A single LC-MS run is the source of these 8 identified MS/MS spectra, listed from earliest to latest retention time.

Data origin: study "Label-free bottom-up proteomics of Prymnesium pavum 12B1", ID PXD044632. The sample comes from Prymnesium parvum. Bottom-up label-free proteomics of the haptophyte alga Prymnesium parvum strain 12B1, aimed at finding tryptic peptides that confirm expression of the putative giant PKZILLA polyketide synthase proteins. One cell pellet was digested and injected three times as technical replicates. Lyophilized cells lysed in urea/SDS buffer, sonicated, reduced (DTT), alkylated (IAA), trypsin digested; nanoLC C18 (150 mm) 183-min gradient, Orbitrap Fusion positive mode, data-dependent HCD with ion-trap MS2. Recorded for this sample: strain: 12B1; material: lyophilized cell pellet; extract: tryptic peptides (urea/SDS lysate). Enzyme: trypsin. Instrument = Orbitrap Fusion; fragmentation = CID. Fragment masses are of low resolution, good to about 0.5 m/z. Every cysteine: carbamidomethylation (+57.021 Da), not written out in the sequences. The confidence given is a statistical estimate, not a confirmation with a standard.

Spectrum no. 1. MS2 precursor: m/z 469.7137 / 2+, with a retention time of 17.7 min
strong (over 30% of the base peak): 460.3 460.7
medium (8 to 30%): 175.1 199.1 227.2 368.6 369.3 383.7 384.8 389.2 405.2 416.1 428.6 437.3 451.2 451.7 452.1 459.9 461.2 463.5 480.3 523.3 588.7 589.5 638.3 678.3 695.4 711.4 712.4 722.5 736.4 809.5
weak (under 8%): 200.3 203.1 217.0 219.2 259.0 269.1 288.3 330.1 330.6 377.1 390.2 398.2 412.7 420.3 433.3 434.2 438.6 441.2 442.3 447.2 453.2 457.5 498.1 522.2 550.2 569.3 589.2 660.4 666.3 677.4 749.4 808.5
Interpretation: SDM(+15.99)EATLR (high)
Explained peaks: 460.7 is parent-H2O^2 | 460.3 is y4 | 389.2 is y3 | 368.6 is y6^2 | 175.1 is y1 or a2 | 736.4 is y6 | 288.3 is y2 | 390.2 is y3+i | 203.1 is b2 | 550.2 is b5

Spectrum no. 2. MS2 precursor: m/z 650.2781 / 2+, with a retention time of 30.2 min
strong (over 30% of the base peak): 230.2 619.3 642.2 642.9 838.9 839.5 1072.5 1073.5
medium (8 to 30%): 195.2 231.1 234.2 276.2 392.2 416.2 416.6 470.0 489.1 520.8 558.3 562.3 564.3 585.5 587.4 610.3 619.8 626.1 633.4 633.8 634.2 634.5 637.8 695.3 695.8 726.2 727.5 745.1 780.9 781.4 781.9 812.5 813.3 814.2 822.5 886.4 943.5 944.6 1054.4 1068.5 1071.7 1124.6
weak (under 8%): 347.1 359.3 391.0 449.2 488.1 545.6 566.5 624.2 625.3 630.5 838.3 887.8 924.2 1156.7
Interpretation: TQEESCSMISK (fairly high)
Explained peaks: 230.2 is b2 | 642.2 is parent-NH3^2 | 234.2 is y2 | 558.3 is b5-NH3 | 822.5 is b7 | 812.5 is y7 | 488.1 is b4 | 924.2 is y8-NH3 | 359.3 is b3 | 347.1 is y3

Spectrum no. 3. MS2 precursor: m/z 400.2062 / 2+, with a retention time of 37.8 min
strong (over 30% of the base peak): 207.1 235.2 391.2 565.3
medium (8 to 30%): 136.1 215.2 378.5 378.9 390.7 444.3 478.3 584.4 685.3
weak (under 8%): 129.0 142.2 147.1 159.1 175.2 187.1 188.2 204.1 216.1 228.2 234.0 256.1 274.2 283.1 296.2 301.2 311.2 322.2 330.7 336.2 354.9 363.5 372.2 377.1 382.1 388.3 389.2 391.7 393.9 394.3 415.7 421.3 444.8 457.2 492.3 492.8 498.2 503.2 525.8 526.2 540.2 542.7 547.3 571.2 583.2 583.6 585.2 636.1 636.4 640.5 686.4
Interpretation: YASGFVR (high)
Explained peaks: 391.2 is parent-H2O^2 | 565.3 is y5 | 235.2 is b2 | 207.1 is a2 | 478.3 is y4 | 322.2 is b3 | 526.2 is b5 | 274.2 is y2 | 175.2 is y1 | 547.3 is y5-H2O | 421.3 is y3

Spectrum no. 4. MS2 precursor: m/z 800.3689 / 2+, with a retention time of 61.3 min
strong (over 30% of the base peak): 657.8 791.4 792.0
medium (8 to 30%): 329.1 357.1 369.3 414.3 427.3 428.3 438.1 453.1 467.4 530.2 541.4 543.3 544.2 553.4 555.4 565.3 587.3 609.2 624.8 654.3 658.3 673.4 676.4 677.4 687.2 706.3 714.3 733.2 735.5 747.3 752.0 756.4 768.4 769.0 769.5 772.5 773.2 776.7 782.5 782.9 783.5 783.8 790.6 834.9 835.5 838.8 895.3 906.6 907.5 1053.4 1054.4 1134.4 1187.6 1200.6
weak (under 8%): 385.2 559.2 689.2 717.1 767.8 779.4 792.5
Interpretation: ATINM(+15.99)M(+15.99)AEYEGPLK (high)
Explained peaks: 791.4 is parent-H2O^2 | 657.8 is y11^2 | 706.3 is y6 | 414.3 is y4 | 530.2 is b5-NH3 | 714.3 is y12^2 | 357.1 is y3 | 1053.4 is y9 | 835.5 is y7 | 543.3 is y5 | 1200.6 is y10 | 1054.4 is y9+i | 689.2 is y6-NH3

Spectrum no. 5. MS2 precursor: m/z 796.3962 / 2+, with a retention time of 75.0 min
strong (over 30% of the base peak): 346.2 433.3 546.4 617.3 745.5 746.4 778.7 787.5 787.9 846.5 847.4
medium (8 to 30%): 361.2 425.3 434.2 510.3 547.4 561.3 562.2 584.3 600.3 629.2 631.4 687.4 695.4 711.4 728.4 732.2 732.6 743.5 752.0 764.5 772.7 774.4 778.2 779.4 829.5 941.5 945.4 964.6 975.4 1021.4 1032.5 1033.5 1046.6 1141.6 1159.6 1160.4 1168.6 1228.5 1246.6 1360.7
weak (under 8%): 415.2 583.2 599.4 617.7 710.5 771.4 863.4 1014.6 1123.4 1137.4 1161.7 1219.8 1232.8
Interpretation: LSTEESVTQALSNGR (high)
Explained peaks: 433.3 is y4 | 846.5 is y8 | 787.5 is parent-H2O^2 | 617.3 is y6 | 546.4 is y5 | 745.5 is y7 | 346.2 is y3 | 1159.6 is b11 | 728.4 is b7-H2O | 1032.5 is y10 | 1046.6 is b10 | 829.5 is b8-H2O or y8-NH3 | 434.2 is y4+i | 975.4 is b9 | 1141.6 is b11-H2O | 945.4 is y9 | 1246.6 is b12 | 547.4 is y5+i | 1360.7 is b13 | 600.3 is y6-NH3 | 599.4 is y6-H2O | 1161.7 is y11 | 1014.6 is y10-H2O | 415.2 is y4-H2O

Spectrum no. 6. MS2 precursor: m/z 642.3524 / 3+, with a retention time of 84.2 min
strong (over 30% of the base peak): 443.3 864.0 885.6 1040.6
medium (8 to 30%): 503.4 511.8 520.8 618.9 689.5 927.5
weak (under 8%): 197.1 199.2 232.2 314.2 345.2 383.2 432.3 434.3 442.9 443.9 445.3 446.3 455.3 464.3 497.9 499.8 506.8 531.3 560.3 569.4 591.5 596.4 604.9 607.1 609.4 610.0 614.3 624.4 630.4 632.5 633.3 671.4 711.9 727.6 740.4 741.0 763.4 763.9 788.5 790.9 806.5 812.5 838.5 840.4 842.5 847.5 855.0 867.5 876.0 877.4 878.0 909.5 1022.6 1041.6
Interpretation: VVDMGKPISIPVGEGTLGR (high)
Explained peaks: 443.3 is y9^2 | 1040.6 is b10 | 885.6 is y9 | 864.0 is y17^2 | 689.5 is y7 | 503.4 is y5 | 927.5 is b9 | 511.8 is b10-H2O^2 | 618.9 is b12^2 | 520.8 is b10^2 | 434.3 is y9-H2O^2 | 711.9 is b14^2 | 632.5 is y6 | 788.5 is y8 | 569.4 is b11^2 | 446.3 is y4 | 630.4 is b6 | 314.2 is b3 | 847.5 is b17^2 | 806.5 is y16^2 | 455.3 is b9-H2O^2 | 499.8 is y10^2 | 199.2 is b2 | 740.4 is b15^2 | 812.5 is a8 | 232.2 is y2 | 840.4 is b8 | 633.3 is y6+i | 1041.6 is b10+i

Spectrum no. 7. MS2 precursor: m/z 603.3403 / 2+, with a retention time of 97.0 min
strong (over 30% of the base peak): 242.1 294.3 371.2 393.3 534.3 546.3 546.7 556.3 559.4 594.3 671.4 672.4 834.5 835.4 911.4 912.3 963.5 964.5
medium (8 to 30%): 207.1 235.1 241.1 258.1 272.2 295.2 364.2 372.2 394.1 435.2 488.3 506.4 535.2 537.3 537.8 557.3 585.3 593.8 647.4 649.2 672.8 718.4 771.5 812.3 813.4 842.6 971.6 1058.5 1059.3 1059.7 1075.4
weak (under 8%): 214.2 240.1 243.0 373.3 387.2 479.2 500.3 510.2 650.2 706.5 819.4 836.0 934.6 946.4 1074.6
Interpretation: YAEAVLADIIK (high)
Explained peaks: 672.4 is y6 | 534.3 is b5 | 242.1 is y2-H2O | 594.3 is parent-H2O^2 | 559.4 is y5 | 971.6 is y9 | 647.4 is b6 | 771.5 is y7 | 842.6 is y8 | 1059.7 is b10 | 488.3 is y4 | 535.2 is b5+i | 435.2 is b4 | 235.1 is b2 | 718.4 is b7 | 207.1 is a2 | 364.2 is b3 | 946.4 is b9 | 373.3 is y3

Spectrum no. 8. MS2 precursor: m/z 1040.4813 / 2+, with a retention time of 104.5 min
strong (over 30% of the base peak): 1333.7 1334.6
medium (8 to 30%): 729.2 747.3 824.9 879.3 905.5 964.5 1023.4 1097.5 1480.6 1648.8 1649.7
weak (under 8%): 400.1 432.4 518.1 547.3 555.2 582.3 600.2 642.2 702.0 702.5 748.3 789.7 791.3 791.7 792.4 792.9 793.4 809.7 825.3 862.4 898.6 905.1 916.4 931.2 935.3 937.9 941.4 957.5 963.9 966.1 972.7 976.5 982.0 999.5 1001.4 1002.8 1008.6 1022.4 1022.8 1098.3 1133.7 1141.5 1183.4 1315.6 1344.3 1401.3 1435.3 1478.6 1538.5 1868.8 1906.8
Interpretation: SIACPAFPLCGLAM(+15.99)AEAER (fairly high)
Explained peaks: 1333.7 is y12 | 1334.6 is y12+i | 1648.8 is y15 | 1480.6 is y13 | 1649.7 is y15+i | 729.2 is b7-H2O | 824.9 is y15^2 | 747.3 is b7 | 582.3 is b6-H2O | 1315.6 is y12-H2O | 600.2 is b6 | 957.5 is b9 | 748.3 is b7+i | 905.1 is y16^2